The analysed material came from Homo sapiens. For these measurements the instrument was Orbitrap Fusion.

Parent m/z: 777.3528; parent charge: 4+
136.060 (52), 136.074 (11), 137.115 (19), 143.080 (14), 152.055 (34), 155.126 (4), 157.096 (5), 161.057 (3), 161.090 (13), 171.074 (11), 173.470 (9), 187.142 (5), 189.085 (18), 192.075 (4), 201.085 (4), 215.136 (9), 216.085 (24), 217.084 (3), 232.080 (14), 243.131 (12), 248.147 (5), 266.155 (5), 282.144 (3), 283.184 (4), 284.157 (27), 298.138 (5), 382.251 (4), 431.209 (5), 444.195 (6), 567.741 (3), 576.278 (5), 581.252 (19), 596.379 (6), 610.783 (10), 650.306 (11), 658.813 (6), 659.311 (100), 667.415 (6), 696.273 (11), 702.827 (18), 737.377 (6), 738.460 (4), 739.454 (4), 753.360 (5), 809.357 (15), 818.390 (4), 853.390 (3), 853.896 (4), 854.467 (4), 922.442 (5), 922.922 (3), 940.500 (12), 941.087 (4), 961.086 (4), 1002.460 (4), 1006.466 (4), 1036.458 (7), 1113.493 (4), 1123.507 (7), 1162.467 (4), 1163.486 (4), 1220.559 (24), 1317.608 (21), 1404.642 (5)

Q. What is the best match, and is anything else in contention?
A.
- STLESEK(+8)PGS(ph)PEAAETSPPSNIIDHC(cam)EK(+8)	0.95

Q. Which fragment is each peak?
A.
  155.126 y1
  444.195 y3
  581.252 y4
  696.273 y5
  809.357 y6
  922.442 y7
  1123.507 y9
  1220.559 y10
  610.783 y10++
  1317.608 y11
  659.311 y11++
  1404.642 y12
  702.827 y12++
  753.360 y13++
  853.390 y15++
  1162.467 y21++
  189.085 b2
  431.209 b4
  137.115 y1-H2O
  266.155 y2-H2O
  650.306 y11-H2O++
  1113.493 y21-H3PO4++
  171.074 b2-H2O
  284.157 b3-H2O
  1006.466 b10-H3PO4
  161.090 a2
  143.080 internal AA
  187.142 internal TL-CO
  201.085 internal EA
  215.136 internal TL
  243.131 internal LE
  282.144 internal SPP
  298.138 internal PEA
  853.896 y15++ 13C

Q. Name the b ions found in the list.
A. b2 and b4.

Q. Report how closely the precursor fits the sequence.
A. The m/z calculates to 777.3528, so the error is 0.0 ppm.

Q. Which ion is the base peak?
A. For m/z 659.311, the assignment is y11++: the last 11 residues (PPSNIIDHCEK), charge 2+.

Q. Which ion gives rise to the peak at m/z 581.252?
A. You are looking at y4 at m/z 581.252, which corresponds to the last 4 residues (HCEK), charge 1+.